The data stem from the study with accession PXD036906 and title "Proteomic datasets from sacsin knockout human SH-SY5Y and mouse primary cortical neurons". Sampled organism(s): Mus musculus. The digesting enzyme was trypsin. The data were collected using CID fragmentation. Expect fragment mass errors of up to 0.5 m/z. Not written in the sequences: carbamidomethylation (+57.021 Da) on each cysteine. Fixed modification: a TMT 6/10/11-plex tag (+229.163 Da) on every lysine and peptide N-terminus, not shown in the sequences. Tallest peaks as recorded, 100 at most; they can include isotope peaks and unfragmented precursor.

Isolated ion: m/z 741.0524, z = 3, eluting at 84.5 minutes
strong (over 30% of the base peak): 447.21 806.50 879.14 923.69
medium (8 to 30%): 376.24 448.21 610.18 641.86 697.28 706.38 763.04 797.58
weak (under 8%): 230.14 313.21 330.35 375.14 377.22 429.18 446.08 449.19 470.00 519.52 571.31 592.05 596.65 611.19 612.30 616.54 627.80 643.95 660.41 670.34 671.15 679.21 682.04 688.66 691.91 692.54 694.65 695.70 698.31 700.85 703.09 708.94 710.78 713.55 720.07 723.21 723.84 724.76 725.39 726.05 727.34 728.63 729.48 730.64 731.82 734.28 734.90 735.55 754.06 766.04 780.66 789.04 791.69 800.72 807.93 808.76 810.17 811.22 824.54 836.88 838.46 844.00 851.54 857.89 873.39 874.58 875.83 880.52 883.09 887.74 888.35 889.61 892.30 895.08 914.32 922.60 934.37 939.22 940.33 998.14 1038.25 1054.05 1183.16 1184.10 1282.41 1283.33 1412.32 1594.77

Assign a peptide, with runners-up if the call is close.
FANFETDEVELSYAK - 99%

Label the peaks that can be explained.
  376.24 y1
  447.21 y2
  610.18 y3
  697.28 y4
  692.54 y10^2+
  592.05 b8^2+
  706.38 b10^2+
  763.04 b11^2+
  806.50 b12^2+
  888.35 b13^2+
  923.69 b14^2+
  679.21 y4-H2O
  797.58 b12-H2O^2+
  879.14 b13-H2O^2+
  641.86 b9^2+ or y9^2+
  611.19 y3 isotope
  698.31 y4 isotope

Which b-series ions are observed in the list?
b8, b10, b11, b12, b13 and b14.

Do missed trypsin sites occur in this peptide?
Missed sites: 0.

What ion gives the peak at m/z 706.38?
m/z 706.38 is assigned as b10^2+, that is, the first 10 residues (FANFETDEVE), charge 2+.